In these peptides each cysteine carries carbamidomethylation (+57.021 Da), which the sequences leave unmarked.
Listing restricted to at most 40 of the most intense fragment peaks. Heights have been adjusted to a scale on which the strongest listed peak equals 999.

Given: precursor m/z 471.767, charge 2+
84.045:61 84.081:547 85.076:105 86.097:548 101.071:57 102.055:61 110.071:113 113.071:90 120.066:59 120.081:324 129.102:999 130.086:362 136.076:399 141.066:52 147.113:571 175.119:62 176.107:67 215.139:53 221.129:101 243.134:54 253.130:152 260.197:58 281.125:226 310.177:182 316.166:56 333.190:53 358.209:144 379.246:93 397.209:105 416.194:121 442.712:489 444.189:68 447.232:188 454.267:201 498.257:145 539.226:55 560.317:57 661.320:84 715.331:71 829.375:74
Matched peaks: no assignments
Potential peptides: not identified

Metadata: Biological source: Borreliella burgdorferi. Cultured spirochetes; membrane proteins enriched by surface biotinylation, total proteome fractionated by high pH reversed-phase chromatography; tryptic digests analysed by LC-MS/MS (Q Exactive and other instruments). Conditions of this sample: run type: fraction series; strain: B31-5A4; extract: total proteome, high pH reversed-phase fractionation; fraction: fraction 9.